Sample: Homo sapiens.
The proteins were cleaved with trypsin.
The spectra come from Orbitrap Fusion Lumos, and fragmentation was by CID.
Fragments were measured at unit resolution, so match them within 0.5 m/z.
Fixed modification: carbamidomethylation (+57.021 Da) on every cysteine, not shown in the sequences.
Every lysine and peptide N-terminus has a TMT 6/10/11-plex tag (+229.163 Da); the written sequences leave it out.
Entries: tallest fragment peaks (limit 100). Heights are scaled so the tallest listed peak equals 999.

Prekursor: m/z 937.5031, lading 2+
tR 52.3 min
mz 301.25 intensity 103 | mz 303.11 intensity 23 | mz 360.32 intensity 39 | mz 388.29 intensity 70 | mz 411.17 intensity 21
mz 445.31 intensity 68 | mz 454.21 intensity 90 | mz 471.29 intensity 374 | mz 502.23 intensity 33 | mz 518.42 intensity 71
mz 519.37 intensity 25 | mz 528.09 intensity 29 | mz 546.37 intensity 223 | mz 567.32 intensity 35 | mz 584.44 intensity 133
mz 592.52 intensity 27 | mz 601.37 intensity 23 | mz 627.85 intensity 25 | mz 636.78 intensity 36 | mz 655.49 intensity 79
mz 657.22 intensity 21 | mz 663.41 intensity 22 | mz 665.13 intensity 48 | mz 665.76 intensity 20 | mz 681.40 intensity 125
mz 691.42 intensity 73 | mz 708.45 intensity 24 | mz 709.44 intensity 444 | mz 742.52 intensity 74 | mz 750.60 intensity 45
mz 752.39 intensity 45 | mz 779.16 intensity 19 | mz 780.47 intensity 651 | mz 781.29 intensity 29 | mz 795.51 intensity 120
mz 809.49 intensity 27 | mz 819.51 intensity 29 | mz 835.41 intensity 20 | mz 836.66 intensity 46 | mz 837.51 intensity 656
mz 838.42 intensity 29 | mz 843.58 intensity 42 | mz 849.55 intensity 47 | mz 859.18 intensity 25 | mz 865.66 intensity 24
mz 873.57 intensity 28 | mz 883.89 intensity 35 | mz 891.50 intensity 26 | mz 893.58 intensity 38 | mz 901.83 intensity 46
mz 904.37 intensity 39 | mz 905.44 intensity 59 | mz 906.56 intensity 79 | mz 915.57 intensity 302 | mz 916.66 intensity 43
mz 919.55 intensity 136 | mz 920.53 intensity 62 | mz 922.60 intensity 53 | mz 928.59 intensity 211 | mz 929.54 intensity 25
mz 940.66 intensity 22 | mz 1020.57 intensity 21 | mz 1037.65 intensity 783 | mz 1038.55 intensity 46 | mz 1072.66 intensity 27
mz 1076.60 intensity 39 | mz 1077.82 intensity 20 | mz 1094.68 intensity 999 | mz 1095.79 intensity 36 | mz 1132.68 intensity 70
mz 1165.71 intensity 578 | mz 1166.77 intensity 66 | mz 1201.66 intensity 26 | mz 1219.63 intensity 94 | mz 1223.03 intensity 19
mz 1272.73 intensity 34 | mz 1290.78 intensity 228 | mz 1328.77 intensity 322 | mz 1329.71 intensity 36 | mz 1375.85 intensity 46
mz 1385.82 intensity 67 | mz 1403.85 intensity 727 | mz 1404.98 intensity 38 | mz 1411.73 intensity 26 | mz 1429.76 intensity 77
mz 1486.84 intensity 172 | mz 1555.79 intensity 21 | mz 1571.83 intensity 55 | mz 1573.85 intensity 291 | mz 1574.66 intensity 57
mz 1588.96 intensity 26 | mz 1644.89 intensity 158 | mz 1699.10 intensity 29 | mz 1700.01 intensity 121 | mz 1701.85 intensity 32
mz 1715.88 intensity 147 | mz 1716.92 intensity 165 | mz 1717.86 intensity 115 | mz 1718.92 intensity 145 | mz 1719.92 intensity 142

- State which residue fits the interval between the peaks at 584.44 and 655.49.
  The match is alanine (A): gap 71.05, residue mass 71.04.

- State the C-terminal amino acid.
  R (arginine).

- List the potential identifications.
  ASGTYAGPPTSALPAQR, probability 99%

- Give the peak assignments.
  301.25  b1
303.11  y2
360.32  a2
388.29  b2
445.31  b3
471.29  y4
518.42  a4
546.37  b4
584.44  y5
655.49  y6
681.40  a5
691.42  b5-H2O
709.44  b5
742.52  y7
780.47  b6
781.29  b6 isotope
809.49  a7
819.51  b7-H2O
837.51  b7
838.42  b7 isotope
843.58  y8
906.56  a8
922.60  y9-H2O
928.59  precursor-H2O++
940.66  y9
1020.57  y10-NH3
1037.65  y10
1038.55  y10 isotope
1076.60  y11-H2O
1094.68  y11
1095.79  y11 isotope
1132.68  b10
1165.71  y12
1166.77  y12 isotope
1201.66  b11-H2O
1219.63  b11
1272.73  b12-H2O
1290.78  b12
1328.77  y13
1329.71  y13 isotope
1375.85  a13
1385.82  b13-H2O
1403.85  b13
1404.98  b13 isotope
1411.73  y14-H2O
1429.76  y14
1486.84  y15
1555.79  y16-H2O
1571.83  b15
1573.85  y16
1574.66  y16 isotope
1700.01  b16

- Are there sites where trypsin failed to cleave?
  None present.